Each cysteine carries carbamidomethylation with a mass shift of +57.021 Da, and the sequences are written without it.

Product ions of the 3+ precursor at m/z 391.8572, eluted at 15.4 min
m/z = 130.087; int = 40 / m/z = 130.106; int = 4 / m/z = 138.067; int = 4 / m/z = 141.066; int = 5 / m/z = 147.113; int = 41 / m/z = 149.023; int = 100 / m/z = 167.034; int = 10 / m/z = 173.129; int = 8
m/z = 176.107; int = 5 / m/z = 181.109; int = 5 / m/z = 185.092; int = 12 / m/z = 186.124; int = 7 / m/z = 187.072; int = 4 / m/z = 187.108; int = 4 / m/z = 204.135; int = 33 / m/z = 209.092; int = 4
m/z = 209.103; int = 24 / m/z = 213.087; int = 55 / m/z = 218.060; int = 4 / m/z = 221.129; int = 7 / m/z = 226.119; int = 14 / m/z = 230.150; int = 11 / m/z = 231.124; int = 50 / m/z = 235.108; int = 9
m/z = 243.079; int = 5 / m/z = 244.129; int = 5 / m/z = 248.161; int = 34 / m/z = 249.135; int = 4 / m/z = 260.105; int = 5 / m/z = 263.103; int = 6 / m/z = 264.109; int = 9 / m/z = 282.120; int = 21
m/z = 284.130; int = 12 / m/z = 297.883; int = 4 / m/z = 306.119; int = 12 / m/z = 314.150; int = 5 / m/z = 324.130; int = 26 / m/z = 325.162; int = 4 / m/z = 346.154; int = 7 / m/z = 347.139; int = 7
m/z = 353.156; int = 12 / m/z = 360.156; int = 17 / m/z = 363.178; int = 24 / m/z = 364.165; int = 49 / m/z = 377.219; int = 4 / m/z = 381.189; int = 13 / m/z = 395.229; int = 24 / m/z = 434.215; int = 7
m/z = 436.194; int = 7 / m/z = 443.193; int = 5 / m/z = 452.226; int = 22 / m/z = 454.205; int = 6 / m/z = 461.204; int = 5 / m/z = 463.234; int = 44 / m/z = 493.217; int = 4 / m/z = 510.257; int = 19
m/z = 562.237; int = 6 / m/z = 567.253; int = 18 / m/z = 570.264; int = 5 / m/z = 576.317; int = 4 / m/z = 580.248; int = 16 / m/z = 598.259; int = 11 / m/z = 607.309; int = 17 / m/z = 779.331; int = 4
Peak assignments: 147.113 = y1+, 248.161 = y2+, 395.229 = y3+, 510.257 = y4+, 607.309 = y5+, 244.129 = b2+, 381.189 = b3+, 452.226 = b4+, 567.253 = b5+, 284.130 = b5++, 779.331 = b7+, 130.087 = y1-NH3+, 230.150 = y2-H2O+, 377.219 = y3-H2O+, 353.156 = y6-NH3++, 226.119 = b2-H2O+, 363.178 = b3-H2O+, 364.165 = b3-NH3+, 434.215 = b4-H2O+, 324.130 = int HAD, 360.156 = int PDF, 461.204 = int PDFT
Rank 1: DKHADPDFTK
Posterior probability: 99%
Not ruled out: none
Modifications: none; Molecular formula: C51H76N14O18; Precursor error: +3.0 ppm; Share of listed intensity explained: 43%; Bonds covered: 8 of 9; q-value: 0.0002; Source protein: Inter-alpha-trypsin inhibitor heavy chain 2 (ITIH2, F7DAF6); Species: Equus caballus; Measured neutral mass: 1172.550 Da

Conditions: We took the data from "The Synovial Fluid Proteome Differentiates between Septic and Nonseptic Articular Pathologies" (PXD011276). Taxonomy: Equus caballus. Experimental condition: material: synovial fluid; health: osteochondrosis; extract: ProteoMiner low-abundance protein enrichment, on-bead tryptic digest. Proteins were digested with trypsin. Acquisition was done on Q Exactive.